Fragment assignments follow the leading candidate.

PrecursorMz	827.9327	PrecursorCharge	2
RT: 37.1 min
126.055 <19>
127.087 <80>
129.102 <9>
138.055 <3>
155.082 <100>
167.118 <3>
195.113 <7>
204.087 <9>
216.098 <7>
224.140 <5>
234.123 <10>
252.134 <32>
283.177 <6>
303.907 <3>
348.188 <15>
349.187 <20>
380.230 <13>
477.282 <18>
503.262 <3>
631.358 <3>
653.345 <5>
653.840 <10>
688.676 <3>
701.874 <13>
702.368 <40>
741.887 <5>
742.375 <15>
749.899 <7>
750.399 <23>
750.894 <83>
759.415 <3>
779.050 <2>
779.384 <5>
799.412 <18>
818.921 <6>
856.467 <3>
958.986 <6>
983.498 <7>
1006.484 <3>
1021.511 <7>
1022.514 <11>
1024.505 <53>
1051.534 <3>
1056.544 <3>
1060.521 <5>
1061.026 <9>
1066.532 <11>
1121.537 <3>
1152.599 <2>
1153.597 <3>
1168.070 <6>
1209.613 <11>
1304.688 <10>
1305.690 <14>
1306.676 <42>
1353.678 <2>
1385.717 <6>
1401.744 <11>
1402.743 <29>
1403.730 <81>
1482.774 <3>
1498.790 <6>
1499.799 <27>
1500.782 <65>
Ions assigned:
y4 348.19
y8 742.38
y11 +PQG 1024.51
y12 +K 1152.60
y13 +G 1209.61
y14 +P 1306.68
y14²⁺ 653.84
y15 +P 1403.73
y15²⁺ 702.37
y16 +P 1500.78
y16²⁺ 750.89
b2 +GP 155.08
b3 +P 252.13
b4 +P 349.19
b6 +PG 503.26
b7 +K 631.36
b9 +PQ 856.47
y1-H2O 129.10
y15-H2O 1385.72
y16-H2O 1482.77
y16-H2O²⁺ 741.89
b3-H2O 234.12
a2 127.09
a3 224.14
precursor-H2O²⁺ 818.92
int. PP-CO 167.12
int. PP 195.11
int. PGK 283.18
int. PPGK 380.23
int. PPPGK 477.28
y12 M+1 1153.60
Peptide matches:
- GPPPPGKPQGPPAQ[Deamidated]GGSK (confidence 99%)
PTMs: deamidation on Q14
Monoisotopic mass: 1653.8475 Da
Precursor mass error: +2.0 ppm
Matched intensity: 72%
Cleavages seen: 9 of 17
Protein: Basic salivary proline-rich protein 1 (PRB1, P04280)
Organism: Homo sapiens

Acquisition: The sample analysed here came from Homo sapiens. Sample details: material: stimulated saliva; extract: LysC and trypsin digest; method: nano-LC C18 reversed phase, Q Exactive HF, top12 DDA HCD. Dissociation method: HCD.